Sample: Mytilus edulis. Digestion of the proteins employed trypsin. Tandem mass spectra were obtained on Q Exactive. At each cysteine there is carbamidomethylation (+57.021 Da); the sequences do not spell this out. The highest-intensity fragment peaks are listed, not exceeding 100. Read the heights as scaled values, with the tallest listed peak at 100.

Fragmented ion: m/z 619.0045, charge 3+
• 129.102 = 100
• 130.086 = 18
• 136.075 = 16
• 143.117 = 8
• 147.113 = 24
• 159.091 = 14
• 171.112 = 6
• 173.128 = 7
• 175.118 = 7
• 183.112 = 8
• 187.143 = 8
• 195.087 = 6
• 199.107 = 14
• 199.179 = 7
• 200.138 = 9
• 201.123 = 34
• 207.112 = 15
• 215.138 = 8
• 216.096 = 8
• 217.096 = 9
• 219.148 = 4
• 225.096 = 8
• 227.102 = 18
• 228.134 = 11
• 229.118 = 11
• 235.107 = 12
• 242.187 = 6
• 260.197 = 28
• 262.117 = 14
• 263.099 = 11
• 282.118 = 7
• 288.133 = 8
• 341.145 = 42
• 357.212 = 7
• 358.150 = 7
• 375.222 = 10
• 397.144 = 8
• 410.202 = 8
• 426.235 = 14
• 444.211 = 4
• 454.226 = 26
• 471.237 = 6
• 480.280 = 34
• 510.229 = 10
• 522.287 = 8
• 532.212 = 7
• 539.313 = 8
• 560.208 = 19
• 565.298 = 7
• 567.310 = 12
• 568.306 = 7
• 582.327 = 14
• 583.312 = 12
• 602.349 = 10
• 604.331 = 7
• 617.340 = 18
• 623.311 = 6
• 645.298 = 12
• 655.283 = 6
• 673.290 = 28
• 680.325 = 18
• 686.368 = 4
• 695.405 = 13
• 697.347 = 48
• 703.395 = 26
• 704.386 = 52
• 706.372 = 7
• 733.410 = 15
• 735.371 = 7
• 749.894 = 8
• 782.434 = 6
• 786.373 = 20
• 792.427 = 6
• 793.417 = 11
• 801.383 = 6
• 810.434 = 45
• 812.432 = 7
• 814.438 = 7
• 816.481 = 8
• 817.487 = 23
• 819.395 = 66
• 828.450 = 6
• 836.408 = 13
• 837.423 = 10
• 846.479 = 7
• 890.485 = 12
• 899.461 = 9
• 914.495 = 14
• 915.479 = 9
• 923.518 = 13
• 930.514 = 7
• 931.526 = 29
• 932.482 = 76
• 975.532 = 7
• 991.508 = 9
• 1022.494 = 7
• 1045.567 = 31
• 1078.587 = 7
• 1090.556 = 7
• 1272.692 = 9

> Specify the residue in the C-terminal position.
Lysine (K)

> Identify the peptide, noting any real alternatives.
  DLKPENLLIDSHGYLK (high, 99%)

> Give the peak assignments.
m/z 147.113: y1+
m/z 260.197: y2+
m/z 480.280: y4+
m/z 617.340: y5+
m/z 819.395: y7+
m/z 410.202: y7++
m/z 932.482: y8+
m/z 1045.567: y9+
m/z 1272.692: y11+
m/z 749.894: y13++
m/z 229.118: b2+
m/z 357.212: b3+
m/z 583.312: b5+
m/z 697.347: b6+
m/z 810.434: b7+
m/z 923.518: b8+
m/z 129.102: y1-H2O+
m/z 130.086: y1-NH3+
m/z 242.187: y2-H2O+
m/z 801.383: y7-H2O+
m/z 565.298: b5-H2O+
m/z 680.325: b6-NH3+
m/z 792.427: b7-H2O+
m/z 567.310: b10-H2O++
m/z 201.123: a2+
m/z 782.434: a7+
m/z 195.087: internal-HG
m/z 199.107: internal-PE-CO
m/z 200.138: internal-NL-CO
m/z 225.096: internal-SH
m/z 227.102: internal-PE
m/z 228.134: internal-NL
m/z 282.118: internal-SHG
m/z 341.145: internal-PEN
m/z 358.150: internal-HGY
m/z 397.144: internal-DSHG
m/z 454.226: internal-PENL
m/z 471.237: internal-HGYL
m/z 136.075: immonium Y